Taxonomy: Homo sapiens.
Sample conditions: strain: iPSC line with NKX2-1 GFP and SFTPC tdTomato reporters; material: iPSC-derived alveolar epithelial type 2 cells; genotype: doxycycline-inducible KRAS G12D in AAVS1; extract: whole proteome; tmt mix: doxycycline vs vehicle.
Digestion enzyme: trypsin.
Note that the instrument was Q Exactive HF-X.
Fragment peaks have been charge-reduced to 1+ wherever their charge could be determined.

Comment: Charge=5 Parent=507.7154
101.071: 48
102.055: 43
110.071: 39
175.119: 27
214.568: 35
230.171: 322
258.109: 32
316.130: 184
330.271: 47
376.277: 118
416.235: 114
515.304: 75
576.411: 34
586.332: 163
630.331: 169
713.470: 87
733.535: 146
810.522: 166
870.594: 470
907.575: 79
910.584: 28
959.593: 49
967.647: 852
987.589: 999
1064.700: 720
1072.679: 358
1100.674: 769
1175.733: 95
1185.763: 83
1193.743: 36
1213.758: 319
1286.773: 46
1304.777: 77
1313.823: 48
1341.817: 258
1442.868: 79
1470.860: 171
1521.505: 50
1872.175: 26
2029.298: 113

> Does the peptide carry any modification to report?
Yep: a TMT 6/10/11-plex tag on the N-terminus, a TMT 6/10/11-plex tag on K5, a TMT 6/10/11-plex tag on K13 and a TMT 6/10/11-plex tag on K14.

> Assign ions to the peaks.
{"Imm-Q": 101.071, "Imm-E": 102.055, "Imm-H": 110.071, "whole tag": 230.171, "internal QE": 258.109, "y1": 376.277, "b2": 416.235, "b3": 515.304, "b4": 630.331, "y2": 733.535, "y3": 870.594, "a5": 959.593, "y4": 967.647, "b5": 987.589, "y5": 1064.700, "a6": 1072.679, "b6": 1100.674, "y6-H2O": 1175.733, "a7": 1185.763, "y6": 1193.743, "b7": 1213.758, "y7-NH3": 1304.777, "a8": 1313.823, "b8": 1341.817, "a9": 1442.868, "b9": 1470.860}

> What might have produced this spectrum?
(tmt)-ADVDK(tmt)IIQEPPHK(tmt)K(tmt)
Chance of being right: 99%
Runners-up: nothing close

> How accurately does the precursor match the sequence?
Since the calculated m/z is 507.7153, the error works out to +0.1 ppm.

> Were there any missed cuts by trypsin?
Yes: after K5 and K13 (2 in all).

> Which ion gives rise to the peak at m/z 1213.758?
m/z: 1213.758 | Ion: b7 | Description: the first 7 residues (ADVDKII), charge 1+

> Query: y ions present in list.
y1, y2, y3, y4, y5 and y6.